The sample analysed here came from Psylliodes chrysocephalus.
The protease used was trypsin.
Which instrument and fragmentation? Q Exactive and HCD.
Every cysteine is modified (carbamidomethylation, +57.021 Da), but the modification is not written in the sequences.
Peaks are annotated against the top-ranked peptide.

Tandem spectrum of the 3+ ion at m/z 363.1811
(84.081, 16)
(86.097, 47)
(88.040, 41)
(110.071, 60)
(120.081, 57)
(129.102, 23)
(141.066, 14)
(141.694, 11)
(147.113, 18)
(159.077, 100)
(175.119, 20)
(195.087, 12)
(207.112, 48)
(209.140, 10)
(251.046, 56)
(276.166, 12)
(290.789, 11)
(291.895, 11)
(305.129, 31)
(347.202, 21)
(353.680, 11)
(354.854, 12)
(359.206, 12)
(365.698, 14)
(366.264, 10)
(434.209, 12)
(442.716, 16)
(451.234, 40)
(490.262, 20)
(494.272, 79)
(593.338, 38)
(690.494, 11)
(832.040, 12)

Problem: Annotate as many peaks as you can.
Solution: 175.119: y1; 276.166: y2; 347.202: y3; 494.272: y4; 593.338: y5; 365.698: y6^2+; 451.234: y8^2+; 442.716: y8-NH3^2+; 88.040: a1; 159.077: a2; 195.087: internal-GH; 110.071: imm H; 120.081: imm F

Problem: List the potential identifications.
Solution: DANGHVFATR (99%)